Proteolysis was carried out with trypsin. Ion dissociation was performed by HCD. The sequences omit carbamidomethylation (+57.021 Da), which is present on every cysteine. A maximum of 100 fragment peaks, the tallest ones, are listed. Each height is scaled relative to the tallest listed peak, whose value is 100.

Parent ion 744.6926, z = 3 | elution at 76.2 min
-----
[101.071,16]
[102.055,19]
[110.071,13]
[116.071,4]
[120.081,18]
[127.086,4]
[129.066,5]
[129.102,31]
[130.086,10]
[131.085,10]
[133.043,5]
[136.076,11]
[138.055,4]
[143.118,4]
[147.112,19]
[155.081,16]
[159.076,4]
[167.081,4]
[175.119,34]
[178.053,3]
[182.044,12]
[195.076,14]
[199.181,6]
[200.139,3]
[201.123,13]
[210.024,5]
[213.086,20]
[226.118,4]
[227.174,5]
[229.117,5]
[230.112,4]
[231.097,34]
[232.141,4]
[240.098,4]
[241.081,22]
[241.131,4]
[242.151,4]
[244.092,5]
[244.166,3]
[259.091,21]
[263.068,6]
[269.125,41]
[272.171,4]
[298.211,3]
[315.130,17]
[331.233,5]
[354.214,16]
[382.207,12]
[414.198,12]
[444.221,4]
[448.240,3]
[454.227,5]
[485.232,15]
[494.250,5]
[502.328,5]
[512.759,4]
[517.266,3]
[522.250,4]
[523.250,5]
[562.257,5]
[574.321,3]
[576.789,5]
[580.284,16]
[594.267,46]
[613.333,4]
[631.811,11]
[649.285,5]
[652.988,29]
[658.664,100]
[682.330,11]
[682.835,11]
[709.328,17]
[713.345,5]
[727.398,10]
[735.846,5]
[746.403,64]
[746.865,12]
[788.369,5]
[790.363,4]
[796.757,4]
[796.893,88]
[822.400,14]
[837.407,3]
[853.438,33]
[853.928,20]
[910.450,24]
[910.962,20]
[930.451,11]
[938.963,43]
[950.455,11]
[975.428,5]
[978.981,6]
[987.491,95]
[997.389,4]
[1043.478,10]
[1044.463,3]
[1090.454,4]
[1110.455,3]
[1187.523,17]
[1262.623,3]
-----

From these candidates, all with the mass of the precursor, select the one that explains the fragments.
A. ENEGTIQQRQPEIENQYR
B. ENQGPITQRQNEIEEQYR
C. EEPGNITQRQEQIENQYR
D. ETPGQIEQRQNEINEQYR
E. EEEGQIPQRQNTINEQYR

Candidate C. Count of matched b and y ions: 5 for A, 8 for B, 12 for C, 4 for D and 5 for E.

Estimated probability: 99%
Annotated peaks: Imm-Q 101.07, a1 102.06, Imm-Y 136.08, y1 175.12, a2 231.10, b2-18 241.08, b2 259.09, int. PGN 269.13, int. PGNI 382.21, int. QIEN 485.23, y4 580.28, y16(3+) 658.66, y10(2+) 682.33, y10(2+) isotope 682.84, y5 709.33, y12-17(2+) 788.37, y12(2+) 796.89, y6 822.40, y13(2+) 853.44, y14(2+) 910.45, y15-17(2+) 930.45, y15(2+) 938.96, y7 950.46, y16-17(2+) 978.98, y16(2+) 987.49